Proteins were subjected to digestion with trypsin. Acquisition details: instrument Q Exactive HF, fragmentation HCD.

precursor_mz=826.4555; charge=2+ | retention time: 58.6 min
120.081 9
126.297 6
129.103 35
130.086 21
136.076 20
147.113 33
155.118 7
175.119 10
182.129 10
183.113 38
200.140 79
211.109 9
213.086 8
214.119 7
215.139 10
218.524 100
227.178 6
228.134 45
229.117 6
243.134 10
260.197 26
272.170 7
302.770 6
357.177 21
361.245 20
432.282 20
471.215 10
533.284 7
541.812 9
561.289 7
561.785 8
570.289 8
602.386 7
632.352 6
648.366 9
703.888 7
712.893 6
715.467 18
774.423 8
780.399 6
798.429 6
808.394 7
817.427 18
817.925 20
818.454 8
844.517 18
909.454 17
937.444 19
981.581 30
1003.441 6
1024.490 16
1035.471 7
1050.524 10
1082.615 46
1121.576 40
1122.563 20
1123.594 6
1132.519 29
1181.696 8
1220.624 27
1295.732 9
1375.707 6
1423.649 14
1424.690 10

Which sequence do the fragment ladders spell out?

The neutral mass calculated from the precursor m/z 826.4555 and charge 2+ is 1650.896 Da.

The y ions, taken from the C-terminus, build up from water plus a proton (19.018):
y1 147.113: +128.095 = K
y2 260.197: +113.084 = L/I
y3 361.245: +101.048 = T
y4 432.282: +71.037 = A
y6 602.386: +170.104 = a gap that fits A + V, or G + L/I (order open)
y7 715.467: +113.081 = L/I
y8 844.517: +129.050 = E
y9 981.581: +137.064 = H
y10 1082.615: +101.034 = T
y11 1181.696: +99.081 = V
y12 1295.732: +114.036 = N
Mass difference, last y ion to MH+: 356.17 = unidentified residues

b series | from N-terminus | start H+ (1.007):
b2 228.134: +227.127 = a gap that fits A + R, or L/I + N, or Q + V (order open)
b3 357.177: +129.043 = E
b4 471.215: +114.038 = N
b5 570.289: +99.074 = V
b7 808.394: +238.105 = a gap that fits H + T (order open)
b8 937.444: +129.050 = E
b9 1050.524: +113.080 = L/I
b10 1121.576: +71.052 = A

The complement of y 432.282 lies 99.05 from b 1121.576: V

That gives [gap 227.127]ENVTHELAVATLK; these steps do not settle the rest. Each L may be isoleucine.

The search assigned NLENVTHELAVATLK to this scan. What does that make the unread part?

Gap 227.127 -> NL (227.127)
Peptide mass: 1650.894 Da (calculated).

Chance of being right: 0.99
Labelled peaks:
y1	147.113
y2	260.197
y3	361.245
y4	432.282
y6	602.386
y7	715.467
y8	844.517
y9	981.581
y10	1082.615
y10²⁺	541.812
y11	1181.696
y12	1295.732
y12²⁺	648.366
y13²⁺	712.893
b2	228.134
b3	357.177
b4	471.215
b5	570.289
b7	808.394
b8	937.444
b9	1050.524
b10	1121.576
b10²⁺	561.289
b11	1220.624
y1-H2O	129.103
y1-NH3	130.086
y13-H2O²⁺	703.888
b2-NH3	211.109
b13-NH3	1375.707
a2	200.140
a7	780.399
int(NV)	214.119
int(TL)	215.139
int(LE)	243.134